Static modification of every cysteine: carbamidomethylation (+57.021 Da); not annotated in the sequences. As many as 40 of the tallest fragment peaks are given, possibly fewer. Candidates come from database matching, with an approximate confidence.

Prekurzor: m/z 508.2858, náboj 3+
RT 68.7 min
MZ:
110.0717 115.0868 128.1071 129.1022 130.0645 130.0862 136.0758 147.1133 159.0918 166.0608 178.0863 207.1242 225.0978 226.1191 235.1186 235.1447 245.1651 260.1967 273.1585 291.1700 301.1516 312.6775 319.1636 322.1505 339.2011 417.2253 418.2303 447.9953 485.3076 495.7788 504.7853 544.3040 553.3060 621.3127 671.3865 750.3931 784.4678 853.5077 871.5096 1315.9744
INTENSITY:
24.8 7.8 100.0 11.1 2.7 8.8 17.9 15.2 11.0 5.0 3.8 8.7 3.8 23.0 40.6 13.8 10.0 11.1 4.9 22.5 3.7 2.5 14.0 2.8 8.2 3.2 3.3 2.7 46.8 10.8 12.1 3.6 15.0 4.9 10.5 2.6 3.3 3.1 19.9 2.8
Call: [Acetyl]-LYVPHSLWPQIK
Confidence: fairly confident, 85%
Runners-up: none
Modifications: acetylation on the N-terminus | Protein: Delta-1-pyrroline-5-carboxylate dehydrogenase, mitochondrial (ALDH4A1, P30038) | Position in protein: 354-365 | Organism: Homo sapiens | Measured neutral mass: 1521.836 Da
Fragment matches:
mz,ion
110.0717,immonium H
128.1071,a1
129.1022,y1-H2O
130.0862,y1-NH3
136.0758,immonium Y
147.1133,y1
159.0918,immonium W
207.1242,int PH-CO
225.0978,int HS
226.1191,int PQ
235.1186,int PH
260.1967,y2
291.1700,a2
301.1516,b2-H2O
319.1636,b2
322.1505,int PHS
339.2011,int PQI
418.2303,b3
485.3076,y4
495.7788,y8-H2O^2
504.7853,y8^2
544.3040,y9-H2O^2
553.3060,y9^2
621.3127,int PHSLW
671.3865,y5
784.4678,y6
853.5077,y7-H2O
871.5096,y7

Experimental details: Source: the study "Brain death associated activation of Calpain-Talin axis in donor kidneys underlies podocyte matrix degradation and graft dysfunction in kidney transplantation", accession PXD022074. The sample comes from Homo sapiens. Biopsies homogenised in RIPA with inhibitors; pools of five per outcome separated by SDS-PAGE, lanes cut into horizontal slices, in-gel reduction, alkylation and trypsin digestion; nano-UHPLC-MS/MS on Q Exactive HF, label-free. Conditions of this sample: run type: fraction series; material: kidney cortex biopsy, pooled; fraction: gel slice 12. The digestion used trypsin. Run on Q Exactive HF.